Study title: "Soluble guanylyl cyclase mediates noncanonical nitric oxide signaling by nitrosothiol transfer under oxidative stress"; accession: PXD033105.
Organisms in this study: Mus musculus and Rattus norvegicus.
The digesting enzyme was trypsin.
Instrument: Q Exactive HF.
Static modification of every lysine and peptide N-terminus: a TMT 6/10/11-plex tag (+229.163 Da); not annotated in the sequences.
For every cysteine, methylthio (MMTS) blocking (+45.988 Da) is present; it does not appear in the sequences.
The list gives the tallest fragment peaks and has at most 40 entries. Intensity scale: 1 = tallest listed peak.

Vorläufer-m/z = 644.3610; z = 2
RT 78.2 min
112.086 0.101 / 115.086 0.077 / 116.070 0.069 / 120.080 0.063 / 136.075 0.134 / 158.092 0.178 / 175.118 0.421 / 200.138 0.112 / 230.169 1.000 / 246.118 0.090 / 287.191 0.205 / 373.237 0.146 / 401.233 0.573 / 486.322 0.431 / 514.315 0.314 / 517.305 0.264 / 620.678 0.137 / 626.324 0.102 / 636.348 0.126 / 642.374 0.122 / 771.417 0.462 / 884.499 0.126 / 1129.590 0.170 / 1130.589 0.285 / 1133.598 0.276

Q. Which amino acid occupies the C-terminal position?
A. Arginine, written R.

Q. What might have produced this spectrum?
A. GNIQEIQTR (confident, 99%)

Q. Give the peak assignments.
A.
R-NH3 immonium 112.086
y1-NH3 158.092
y1 175.118
cleaved tag 230.169
b1 287.191
a2 373.237
b2 401.233
a3 486.322
b3 514.315
y4 517.305
b4 642.374
b5 771.417
b6 884.499

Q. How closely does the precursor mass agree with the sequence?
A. The error is -5.5 ppm, given a calculated m/z of 644.3646.

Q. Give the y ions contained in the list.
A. y1 and y4.

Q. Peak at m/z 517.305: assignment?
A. m/z 517.305 is due to y4, that is, the last 4 residues (IQTR), charge 1+.